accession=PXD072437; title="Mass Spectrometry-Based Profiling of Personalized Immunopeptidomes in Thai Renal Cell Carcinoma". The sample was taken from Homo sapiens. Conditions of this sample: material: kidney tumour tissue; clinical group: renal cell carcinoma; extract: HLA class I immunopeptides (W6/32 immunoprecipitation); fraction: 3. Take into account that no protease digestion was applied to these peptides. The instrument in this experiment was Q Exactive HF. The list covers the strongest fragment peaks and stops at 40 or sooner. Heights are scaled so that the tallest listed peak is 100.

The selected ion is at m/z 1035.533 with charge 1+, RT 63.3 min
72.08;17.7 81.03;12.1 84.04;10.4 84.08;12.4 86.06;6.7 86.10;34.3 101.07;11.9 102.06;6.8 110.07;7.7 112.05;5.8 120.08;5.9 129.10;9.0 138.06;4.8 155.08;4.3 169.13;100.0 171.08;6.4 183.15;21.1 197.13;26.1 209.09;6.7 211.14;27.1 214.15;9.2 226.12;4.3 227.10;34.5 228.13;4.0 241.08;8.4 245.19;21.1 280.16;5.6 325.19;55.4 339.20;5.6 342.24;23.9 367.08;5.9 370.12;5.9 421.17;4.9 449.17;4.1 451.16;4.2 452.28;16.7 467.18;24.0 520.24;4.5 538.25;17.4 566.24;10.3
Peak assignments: 72.08 -> Imm-V | 84.04 -> a1 | 86.10 -> Imm-L/I | 101.07 -> Imm-Q | 102.06 -> Imm-E | 241.08 -> b2 | 245.19 -> y2 | 325.19 -> int. PVQ | 339.20 -> int. QPL | 342.24 -> y3 | 370.12 -> b3 | 449.17 -> b4-H2O | 452.28 -> y4-H2O | 467.18 -> b4 | 538.25 -> a5 | 566.24 -> b5
First choice: (-17.03)-QEEPVQPLL
Probability correct: 99%
Mods: cyclisation to pyroglutamate on the N-terminus
Chemical formula: C47H74N10O16
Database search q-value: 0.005
Neutral mass: 1034.526 Da